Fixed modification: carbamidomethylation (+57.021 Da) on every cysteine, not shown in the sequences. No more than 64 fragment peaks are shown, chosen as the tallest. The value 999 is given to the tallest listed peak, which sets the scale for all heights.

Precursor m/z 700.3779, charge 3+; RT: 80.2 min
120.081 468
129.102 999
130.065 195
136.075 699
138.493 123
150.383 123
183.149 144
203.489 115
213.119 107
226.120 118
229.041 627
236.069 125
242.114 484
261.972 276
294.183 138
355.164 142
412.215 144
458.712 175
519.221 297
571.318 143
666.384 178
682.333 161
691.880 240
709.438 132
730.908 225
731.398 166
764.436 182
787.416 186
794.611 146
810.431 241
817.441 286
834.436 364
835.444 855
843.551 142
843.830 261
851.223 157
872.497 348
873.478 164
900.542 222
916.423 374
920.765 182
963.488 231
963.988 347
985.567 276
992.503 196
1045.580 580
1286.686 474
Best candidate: KLEGIPAYIVVPQTAPDCK
Reliability: 90%
Chemical formula: C95H155N23O28S; Calculated monoisotopic mass: 2098.1133 Da; Error: -0.7 ppm; Cleavages seen: 5 of 18; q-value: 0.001; Protein's organism: Homo sapiens; Order not fixed by the main ion series: K1-A7, P12-A15, P16-K19
Peaks accounted for: {"129.102": "y(1)-18", "136.075": "Imm-Y", "458.712": "y(8)^2", "519.221": "y(4)", "709.438": "b(7)", "872.497": "b(8)", "916.423": "y(8)", "985.567": "b(9)"}

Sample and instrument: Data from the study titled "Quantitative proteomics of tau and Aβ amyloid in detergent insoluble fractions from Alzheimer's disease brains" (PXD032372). organism=Homo sapiens. Sample details: material: frontal cortex; clinical group: Alzheimer's disease. Digestion: Lys-N. Instrument: Orbitrap Eclipse; fragmentation: HCD.